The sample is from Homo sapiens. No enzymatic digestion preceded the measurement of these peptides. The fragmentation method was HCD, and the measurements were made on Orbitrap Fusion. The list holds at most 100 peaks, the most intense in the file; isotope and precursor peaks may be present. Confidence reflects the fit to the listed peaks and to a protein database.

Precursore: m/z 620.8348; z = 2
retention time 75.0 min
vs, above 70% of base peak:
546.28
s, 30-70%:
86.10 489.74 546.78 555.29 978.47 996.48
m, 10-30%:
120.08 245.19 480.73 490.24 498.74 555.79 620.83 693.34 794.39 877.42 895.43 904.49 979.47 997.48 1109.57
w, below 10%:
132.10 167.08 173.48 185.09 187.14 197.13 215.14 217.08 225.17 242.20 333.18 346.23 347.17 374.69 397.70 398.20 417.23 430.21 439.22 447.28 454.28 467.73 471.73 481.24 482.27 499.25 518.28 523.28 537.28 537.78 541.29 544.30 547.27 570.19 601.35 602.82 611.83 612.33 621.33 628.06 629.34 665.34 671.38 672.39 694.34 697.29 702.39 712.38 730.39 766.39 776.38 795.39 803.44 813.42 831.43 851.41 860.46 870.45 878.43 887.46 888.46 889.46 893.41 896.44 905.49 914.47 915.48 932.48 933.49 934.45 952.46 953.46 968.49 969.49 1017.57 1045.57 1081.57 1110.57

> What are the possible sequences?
{"RIM(+15.99)EFTTTLL": "almost certain, 99%"}

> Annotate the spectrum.
132.10 -> y1, 245.19 -> y2, 346.23 -> y3, 447.28 -> y4, 417.23 -> b3, 693.34 -> b5, 347.17 -> b5²⁺, 794.39 -> b6, 397.70 -> b6²⁺, 895.43 -> b7, 996.48 -> b8, 498.74 -> b8²⁺, 1109.57 -> b9, 555.29 -> b9²⁺, 482.27 -> b4-CH4SO, 629.34 -> b5-CH4SO, 730.39 -> b6-CH4SO, 776.38 -> b6-H2O, 831.43 -> b7-CH4SO, 877.42 -> b7-H2O, 439.22 -> b7-H2O²⁺, 932.48 -> b8-CH4SO, 978.47 -> b8-H2O, 489.74 -> b8-H2O²⁺, 1045.57 -> b9-CH4SO, 242.20 -> a2, 665.34 -> a5, 766.39 -> a6, 968.49 -> a8, 1081.57 -> a9, 611.83 -> parent-H2O²⁺, 620.83 -> parent²⁺, 187.14 -> internal TL-CO, 197.13 -> internal TL-H2O, 215.14 -> internal TL, 86.10 -> Imm-L/I, 120.08 -> Imm-F, 398.20 -> b6²⁺ iso1, 490.24 -> b8-H2O²⁺ iso1, 499.25 -> b8²⁺ iso1, 555.79 -> b9²⁺ iso1, 612.33 -> parent-H2O²⁺ iso1, 621.33 -> parent²⁺ iso1, 694.34 -> b5 iso1, 795.39 -> b6 iso1, 878.43 -> b7-H2O iso1, 896.44 -> b7 iso1, 933.49 -> b8-CH4SO iso1, 969.49 -> a8 iso1, 979.47 -> b8-H2O iso1, 997.48 -> b8 iso1, 1110.57 -> b9 iso1

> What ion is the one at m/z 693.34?
The m/z 693.34 peak is b5, meaning the first 5 residues (RIMEF), charge 1+.

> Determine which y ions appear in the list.
y1, y2, y3 and y4.

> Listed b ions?
b3, b5, b6, b7, b8 and b9.